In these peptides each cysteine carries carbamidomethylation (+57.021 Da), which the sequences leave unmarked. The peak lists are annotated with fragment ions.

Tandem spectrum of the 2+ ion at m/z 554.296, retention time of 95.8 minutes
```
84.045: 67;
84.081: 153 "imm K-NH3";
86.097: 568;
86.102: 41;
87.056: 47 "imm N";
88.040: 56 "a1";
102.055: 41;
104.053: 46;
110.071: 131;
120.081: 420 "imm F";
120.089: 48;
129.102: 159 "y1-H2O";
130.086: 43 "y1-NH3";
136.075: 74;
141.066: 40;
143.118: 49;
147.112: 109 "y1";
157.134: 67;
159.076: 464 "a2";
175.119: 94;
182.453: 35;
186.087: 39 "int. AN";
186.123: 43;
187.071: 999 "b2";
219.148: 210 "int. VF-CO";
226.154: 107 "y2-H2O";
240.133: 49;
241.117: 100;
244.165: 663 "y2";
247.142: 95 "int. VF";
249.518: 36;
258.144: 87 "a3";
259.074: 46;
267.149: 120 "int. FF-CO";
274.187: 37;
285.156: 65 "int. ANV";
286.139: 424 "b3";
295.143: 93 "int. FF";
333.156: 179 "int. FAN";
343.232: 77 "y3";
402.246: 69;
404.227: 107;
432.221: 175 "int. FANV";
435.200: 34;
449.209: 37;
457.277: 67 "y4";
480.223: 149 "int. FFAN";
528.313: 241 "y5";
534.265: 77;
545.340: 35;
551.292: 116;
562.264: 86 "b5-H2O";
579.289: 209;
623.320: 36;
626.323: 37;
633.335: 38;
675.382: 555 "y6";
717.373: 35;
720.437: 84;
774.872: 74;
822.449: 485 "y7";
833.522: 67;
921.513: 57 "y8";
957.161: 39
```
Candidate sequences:
1. DAVFFANVPK (confidence 99%)
Modified residues: none
Formula: C53H78N12O14
Monoisotopic mass: 1106.5760 Da
Intensity explained: 70%
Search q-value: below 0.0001
Neutral mass: 1106.577 Da
Order taken from the database: D1-A2

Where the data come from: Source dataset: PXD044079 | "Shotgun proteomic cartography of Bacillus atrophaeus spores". organism=Bacillus atrophaeus ATCC 9372. Sample conditions: strain: ATCC 9372; material: spores; extract: SDS-PAGE single band, trypsin digest. For digestion, trypsin was used. The measurements were made on Q Exactive HF.